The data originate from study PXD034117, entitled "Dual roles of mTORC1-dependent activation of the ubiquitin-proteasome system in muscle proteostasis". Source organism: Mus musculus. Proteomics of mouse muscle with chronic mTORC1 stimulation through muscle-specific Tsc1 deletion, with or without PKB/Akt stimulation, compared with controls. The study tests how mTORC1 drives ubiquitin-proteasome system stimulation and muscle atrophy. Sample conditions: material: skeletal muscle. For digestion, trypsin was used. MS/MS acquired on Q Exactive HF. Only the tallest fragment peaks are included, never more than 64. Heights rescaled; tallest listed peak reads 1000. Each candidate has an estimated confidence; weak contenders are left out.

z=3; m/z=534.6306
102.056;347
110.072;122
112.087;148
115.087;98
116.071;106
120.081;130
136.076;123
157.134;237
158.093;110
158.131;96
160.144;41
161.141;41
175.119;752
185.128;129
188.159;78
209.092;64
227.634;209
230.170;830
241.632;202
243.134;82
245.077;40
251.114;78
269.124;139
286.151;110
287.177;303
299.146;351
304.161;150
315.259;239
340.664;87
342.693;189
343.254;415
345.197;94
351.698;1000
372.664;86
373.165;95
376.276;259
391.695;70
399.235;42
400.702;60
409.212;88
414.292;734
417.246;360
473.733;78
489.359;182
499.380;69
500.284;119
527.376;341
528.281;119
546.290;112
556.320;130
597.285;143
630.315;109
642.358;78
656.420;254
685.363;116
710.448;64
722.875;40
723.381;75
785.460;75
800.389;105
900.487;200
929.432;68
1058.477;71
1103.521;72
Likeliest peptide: [TMT6plex]-IALEEDERLER, 0.99
Mods: a TMT 6/10/11-plex tag on the N-terminus; Elemental formula: C65[13C]4H117N18[15N]O24; Calculated mass: 1600.8623 Da; Share of listed intensity explained: 70%; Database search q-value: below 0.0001; Protein match: EH domain-binding protein 1-like protein 1 (Ehbp1l1, Q99MS7); Protein positions: 1684-1694; Taxon: Mus musculus; Order not shown by the fragments: none
Labelled peaks: y1 at 175.119 | y2 at 304.161 | y3 at 417.246 | y4++ at 287.177 | y5++ at 351.698 | y6++ at 409.212 | y7++ at 473.733 | y10++ at 630.315 | b1 at 343.254 | b2 at 414.292 | b3 at 527.376 | b4 at 656.420 | b5 at 785.460 | b6 at 900.487 | y1-NH3 at 158.093 | y2-H2O at 286.151 | y3-H2O at 399.235 | y4-NH3 at 556.320 | y5-NH3 at 685.363 | y5-H2O++ at 342.693 | y6-NH3 at 800.389 | y6-NH3++ at 400.702 | y7-NH3 at 929.432 | y8-NH3 at 1058.477 | a1 at 315.259 | a3 at 499.380 | internal AL-CO at 157.134 | internal AL at 185.128 | internal LE at 243.134 | internal ED at 245.077 | internal ERLE at 528.281 | imm E at 102.056 | imm R-NH3 at 112.087 | cleaved tag at 230.170